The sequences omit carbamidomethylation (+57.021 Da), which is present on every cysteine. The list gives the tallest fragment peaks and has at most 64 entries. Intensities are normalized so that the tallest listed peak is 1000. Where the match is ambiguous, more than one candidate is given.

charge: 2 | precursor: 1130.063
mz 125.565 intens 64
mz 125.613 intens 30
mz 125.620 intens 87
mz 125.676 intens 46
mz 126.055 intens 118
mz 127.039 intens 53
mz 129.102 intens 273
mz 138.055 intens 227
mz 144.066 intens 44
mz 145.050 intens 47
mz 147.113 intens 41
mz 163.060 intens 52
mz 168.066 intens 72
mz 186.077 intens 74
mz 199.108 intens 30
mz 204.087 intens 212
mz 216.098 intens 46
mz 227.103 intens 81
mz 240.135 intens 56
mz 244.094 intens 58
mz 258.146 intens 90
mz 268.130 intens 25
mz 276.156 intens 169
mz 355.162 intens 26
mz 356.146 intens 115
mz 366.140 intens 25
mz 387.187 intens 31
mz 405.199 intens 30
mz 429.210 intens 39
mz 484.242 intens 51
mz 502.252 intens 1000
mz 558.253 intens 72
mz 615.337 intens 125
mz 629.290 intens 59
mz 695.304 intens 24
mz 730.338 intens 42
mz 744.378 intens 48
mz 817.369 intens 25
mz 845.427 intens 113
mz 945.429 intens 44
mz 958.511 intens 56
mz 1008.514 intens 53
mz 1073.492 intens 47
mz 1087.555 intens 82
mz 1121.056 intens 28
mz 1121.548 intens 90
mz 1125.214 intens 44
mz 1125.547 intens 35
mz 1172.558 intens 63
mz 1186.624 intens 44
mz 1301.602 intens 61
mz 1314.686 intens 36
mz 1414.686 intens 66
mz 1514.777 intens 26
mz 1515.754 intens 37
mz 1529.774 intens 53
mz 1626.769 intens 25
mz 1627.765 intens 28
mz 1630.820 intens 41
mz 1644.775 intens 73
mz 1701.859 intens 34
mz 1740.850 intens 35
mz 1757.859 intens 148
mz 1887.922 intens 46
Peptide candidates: {"NEKGEATSQQVEITEIPEEK": 0.99}
Mods: none
Elemental formula: C94H155N25O39
Calculated mass: 2258.0914 Da
Matched intensity: 72%
Cleavages seen: 18 of 19
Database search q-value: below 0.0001
Measured neutral mass: 2258.111 Da
Peaks accounted for:
mz 125.565 intens 64 ?
mz 125.613 intens 30 ?
mz 125.620 intens 87 ?
mz 125.676 intens 46 ?
mz 126.055 intens 118 ?
mz 127.039 intens 53 ?
mz 129.102 intens 273 y1-H2O
mz 138.055 intens 227 ?
mz 144.066 intens 44 ?
mz 145.050 intens 47 ?
mz 147.113 intens 41 y1
mz 163.060 intens 52 ?
mz 168.066 intens 72 ?
mz 186.077 intens 74 ?
mz 199.108 intens 30 int(PE-CO)
mz 204.087 intens 212 ?
mz 216.098 intens 46 a2
mz 227.103 intens 81 int(PE)
mz 240.135 intens 56 ?
mz 244.094 intens 58 b2
mz 258.146 intens 90 y2-H2O
mz 268.130 intens 25 ?
mz 276.156 intens 169 y2
mz 355.162 intens 26 b3-NH3
mz 356.146 intens 115 int(PEE)
mz 366.140 intens 25 ?
mz 387.187 intens 31 y3-H2O
mz 405.199 intens 30 y3
mz 429.210 intens 39 b4
mz 484.242 intens 51 y4-H2O
mz 502.252 intens 1000 y4
mz 558.253 intens 72 b5
mz 615.337 intens 125 y5
mz 629.290 intens 59 b6
mz 695.304 intens 24 ?
mz 730.338 intens 42 b7
mz 744.378 intens 48 y6
mz 817.369 intens 25 b8
mz 845.427 intens 113 y7
mz 945.429 intens 44 b9
mz 958.511 intens 56 y8
mz 1008.514 intens 53 y18²⁺
mz 1073.492 intens 47 b10
mz 1087.555 intens 82 y9
mz 1121.056 intens 28 parent-H2O²⁺
mz 1121.548 intens 90 parent-NH3²⁺
mz 1125.214 intens 44 ?
mz 1125.547 intens 35 ?
mz 1172.558 intens 63 b11
mz 1186.624 intens 44 y10
mz 1301.602 intens 61 b12
mz 1314.686 intens 36 y11
mz 1414.686 intens 66 b13
mz 1514.777 intens 26 ?
mz 1515.754 intens 37 ?
mz 1529.774 intens 53 y13
mz 1626.769 intens 25 b15-H2O
mz 1627.765 intens 28 b15-H2O M+1
mz 1630.820 intens 41 y14
mz 1644.775 intens 73 b15
mz 1701.859 intens 34 y15
mz 1740.850 intens 35 ?
mz 1757.859 intens 148 b16
mz 1887.922 intens 46 y17

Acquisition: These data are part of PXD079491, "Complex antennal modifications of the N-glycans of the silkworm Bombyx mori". Organism: Bombyx mori. Silkworm proteins, HILIC-enriched and trypsin-digested in solution (or gel bands in-gel digested), run on an Ultimate 3000 nano-HPLC with PepMap precolumn and a Q Exactive HF by LC-MS/MS. Recorded for this sample: extract: HILIC glycopeptide enrichment, trypsin in-solution digest. Peptides were generated by digestion with trypsin. Instrument and fragmentation method: Q Exactive HF, HCD.